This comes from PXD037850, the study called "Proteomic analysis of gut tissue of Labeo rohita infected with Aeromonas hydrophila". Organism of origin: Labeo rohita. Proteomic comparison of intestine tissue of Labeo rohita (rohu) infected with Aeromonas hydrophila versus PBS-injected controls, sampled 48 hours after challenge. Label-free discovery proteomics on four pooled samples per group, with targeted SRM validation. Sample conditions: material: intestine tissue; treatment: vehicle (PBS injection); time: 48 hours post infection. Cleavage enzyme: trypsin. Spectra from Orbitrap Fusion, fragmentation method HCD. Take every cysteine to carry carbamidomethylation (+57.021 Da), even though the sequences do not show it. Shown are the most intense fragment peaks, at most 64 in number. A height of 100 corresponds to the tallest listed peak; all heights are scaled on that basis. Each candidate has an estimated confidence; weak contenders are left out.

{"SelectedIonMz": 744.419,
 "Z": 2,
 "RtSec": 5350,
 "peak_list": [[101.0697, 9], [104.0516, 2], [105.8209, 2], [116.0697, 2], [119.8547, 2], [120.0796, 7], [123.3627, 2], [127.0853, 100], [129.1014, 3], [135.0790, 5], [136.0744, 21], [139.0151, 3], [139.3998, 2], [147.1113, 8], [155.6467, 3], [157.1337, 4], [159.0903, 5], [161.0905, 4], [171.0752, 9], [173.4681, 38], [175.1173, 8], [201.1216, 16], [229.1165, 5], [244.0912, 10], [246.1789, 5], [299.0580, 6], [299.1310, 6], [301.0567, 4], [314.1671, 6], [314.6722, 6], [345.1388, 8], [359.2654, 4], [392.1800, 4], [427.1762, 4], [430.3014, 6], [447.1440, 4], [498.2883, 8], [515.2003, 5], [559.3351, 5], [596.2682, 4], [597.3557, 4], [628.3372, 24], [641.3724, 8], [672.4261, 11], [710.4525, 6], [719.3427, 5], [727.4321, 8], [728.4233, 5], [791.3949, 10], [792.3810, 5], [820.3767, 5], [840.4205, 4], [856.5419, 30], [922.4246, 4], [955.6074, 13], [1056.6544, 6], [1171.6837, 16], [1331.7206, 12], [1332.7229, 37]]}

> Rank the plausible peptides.
STQDTVIALEALVK
Chance of being right: 99%

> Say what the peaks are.
856.5419: y8
1171.6837: y11
955.6074: y9
672.4261: y6
171.0752: b2-H2O
101.0697: Imm-Q
641.3724: y12-H2O++
345.1388: int TQD
147.1113: y1
1056.6544: y10
299.1310: b3-H2O
430.3014: y4
314.1671: int ALE
246.1789: y2
559.3351: y5
515.2003: b5-H2O
161.0905: a2
359.2654: y3
129.1014: y1-H2O

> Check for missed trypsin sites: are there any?
Missed cleavages: none.